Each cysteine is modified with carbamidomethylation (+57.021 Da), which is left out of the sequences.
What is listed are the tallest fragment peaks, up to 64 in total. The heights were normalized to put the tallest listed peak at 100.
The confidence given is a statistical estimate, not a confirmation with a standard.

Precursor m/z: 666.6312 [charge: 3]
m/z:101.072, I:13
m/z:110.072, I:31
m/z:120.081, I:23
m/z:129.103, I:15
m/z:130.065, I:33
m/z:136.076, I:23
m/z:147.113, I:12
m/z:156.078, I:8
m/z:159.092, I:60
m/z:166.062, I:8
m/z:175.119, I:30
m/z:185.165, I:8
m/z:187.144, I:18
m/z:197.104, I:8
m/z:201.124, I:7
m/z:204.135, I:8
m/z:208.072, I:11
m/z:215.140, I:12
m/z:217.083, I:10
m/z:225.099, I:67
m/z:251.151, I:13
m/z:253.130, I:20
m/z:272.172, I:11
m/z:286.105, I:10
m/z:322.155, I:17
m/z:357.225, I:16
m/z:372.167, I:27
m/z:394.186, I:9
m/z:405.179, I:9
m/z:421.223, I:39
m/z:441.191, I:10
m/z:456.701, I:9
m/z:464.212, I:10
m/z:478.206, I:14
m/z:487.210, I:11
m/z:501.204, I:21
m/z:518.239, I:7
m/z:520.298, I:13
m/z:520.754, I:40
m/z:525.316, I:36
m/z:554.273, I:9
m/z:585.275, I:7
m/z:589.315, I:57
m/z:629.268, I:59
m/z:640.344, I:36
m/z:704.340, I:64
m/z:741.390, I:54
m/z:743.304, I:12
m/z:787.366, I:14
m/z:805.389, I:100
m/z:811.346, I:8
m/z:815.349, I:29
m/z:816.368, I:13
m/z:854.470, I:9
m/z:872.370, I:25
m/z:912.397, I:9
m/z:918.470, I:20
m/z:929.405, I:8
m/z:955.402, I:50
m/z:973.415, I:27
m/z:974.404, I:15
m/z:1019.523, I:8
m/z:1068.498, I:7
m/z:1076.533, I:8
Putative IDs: {"SHFEQWGTLTDCVVM[+31.9898]R": "highly likely"}
PTMs: dioxidation on M15; Molecular formula: C85H128N24O28S2; Calculated mass: 1996.8771 Da; Share of listed intensity explained: 37%; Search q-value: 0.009
Assigned peaks: 101.07 (imm(Q)), 110.07 (imm(H)), 120.08 (imm(F)), 159.09 (imm(W)), 175.12 (y1+), 197.10 (a2+), 225.10 (b2+), 372.17 (b3+), 405.18 (internal FEQ), 456.70 (y7++), 478.21 (b8-H2O++), 487.21 (b8++), 585.28 (b10-H2O++), 629.27 (b5+), 811.35 (y6+), 815.35 (b6+), 872.37 (b7+), 912.40 (y7+), 955.40 (b8-H2O+), 973.42 (b8+), 1068.50 (b9-H2O+)

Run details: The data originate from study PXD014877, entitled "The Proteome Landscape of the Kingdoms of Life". Automated in-StageTip (PreOmics iST) lysis, reduction and alkylation at 95 °C, trypsin/LysC digestion; eukaryotic peptides fractionated into 8 high-pH reversed-phase fractions; nanoLC on uPAC micropillar columns, label-free DDA on Q Exactive HF-X. Sample details: organism: Gallus gallus; fraction: high-pH fraction 7. The proteins had been digested by trypsin. Ions fragmented via HCD.